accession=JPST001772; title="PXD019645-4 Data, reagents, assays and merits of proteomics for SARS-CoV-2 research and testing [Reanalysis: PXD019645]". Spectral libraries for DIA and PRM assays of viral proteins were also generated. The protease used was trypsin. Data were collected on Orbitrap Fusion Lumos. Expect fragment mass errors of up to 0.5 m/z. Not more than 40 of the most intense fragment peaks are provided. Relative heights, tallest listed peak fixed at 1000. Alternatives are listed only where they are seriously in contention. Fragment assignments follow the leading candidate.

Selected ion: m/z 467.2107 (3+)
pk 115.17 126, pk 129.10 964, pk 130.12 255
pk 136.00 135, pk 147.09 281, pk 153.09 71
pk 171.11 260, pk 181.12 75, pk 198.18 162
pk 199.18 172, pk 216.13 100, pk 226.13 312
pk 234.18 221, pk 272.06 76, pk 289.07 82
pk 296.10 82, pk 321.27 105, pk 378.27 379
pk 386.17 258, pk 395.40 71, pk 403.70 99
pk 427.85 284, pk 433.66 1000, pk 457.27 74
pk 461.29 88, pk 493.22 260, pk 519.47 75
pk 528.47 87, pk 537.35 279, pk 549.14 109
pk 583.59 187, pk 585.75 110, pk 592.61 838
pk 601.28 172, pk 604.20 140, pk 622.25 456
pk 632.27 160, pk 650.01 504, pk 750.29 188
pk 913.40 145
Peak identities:
- y1 +K, 147.09
- y2 +S, 234.18
- y3 +S, 321.27
- y4 +G, 378.27
- y5 +D, 493.22
- y6 +E, 622.25
- y7 +K, 750.29
- y8 +Y, 913.40
- y8^2+, 457.27
- y9^2+ +C(+57.02), 537.35
- y10^2+ +Q, 601.28
- y11^2+ +P, 650.01
- y11^3+, 433.66
- b2 +TP, 199.18
- b10^2+, 583.59
- y1-H2O, 129.10
- y2-H2O, 216.13
- b2-H2O, 181.12
- b5-H2O, 632.27
- a2, 171.11
- prec-H2O^3+, 461.29
- immonium Y, 136.00
Sequence: TPQC(+57.02)YKEDGSSK
Est. probability: 99%
PTMs: carbamidomethylation on C4 | Elemental formula: C57H90N16O23S | Error: +1.2 ppm | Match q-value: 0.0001 | Observed mass: 1398.610 Da | Order taken from the database: none